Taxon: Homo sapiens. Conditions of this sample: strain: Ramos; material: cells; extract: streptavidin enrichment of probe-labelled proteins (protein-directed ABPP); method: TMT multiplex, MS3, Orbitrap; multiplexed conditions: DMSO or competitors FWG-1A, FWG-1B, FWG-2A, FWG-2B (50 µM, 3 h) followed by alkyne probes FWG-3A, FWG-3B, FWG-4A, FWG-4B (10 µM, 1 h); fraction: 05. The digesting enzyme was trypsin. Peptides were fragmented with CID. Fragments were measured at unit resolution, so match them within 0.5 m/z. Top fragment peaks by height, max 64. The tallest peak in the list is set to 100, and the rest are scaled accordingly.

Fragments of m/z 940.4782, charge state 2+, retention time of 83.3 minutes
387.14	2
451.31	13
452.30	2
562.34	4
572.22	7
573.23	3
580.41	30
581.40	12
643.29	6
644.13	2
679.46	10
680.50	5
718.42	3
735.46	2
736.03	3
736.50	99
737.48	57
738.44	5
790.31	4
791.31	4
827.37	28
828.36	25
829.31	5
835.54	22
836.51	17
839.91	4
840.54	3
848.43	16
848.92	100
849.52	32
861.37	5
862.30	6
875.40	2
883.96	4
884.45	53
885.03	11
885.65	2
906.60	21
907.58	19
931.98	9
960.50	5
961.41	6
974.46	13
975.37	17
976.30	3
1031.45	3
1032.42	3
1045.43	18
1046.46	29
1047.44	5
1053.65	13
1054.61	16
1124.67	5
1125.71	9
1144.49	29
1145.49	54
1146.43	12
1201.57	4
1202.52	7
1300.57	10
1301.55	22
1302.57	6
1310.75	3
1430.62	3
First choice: (+42.01)-AAPC(+57.02)EGQAFAVGVEK(+304.21) [firm, 99%]
Mods: acetylation on the N-terminus, carbamidomethylation on C4 and a TMTpro tag on K15
Monoisotopic mass: 1878.9470 Da
Precursor error: -2.8 ppm
Protein match: Zinc finger C3HC-type protein 1 (ZC3HC1, Q86WB0)
Position in protein: 2-16
Protein's organism: Homo sapiens
Peak annotations: y13++ = 848.92, y4 = 736.50, y4 M+1 = 737.48, y14++ = 884.45, y2 = 580.41, b11 = 1144.49, b8 = 827.37, y5 = 835.54, y6 = 906.60, b10 = 1045.43, b9 = 974.46, y7 = 1053.65, y1 = 451.31, y2 M+1 = 581.40, b13 = 1300.57, y3 = 679.46, y3 M+1 = 680.50, y8 = 1124.67, b12 = 1201.57, y2-H2O = 562.34, y4-H2O = 718.42, y1 M+1 = 452.30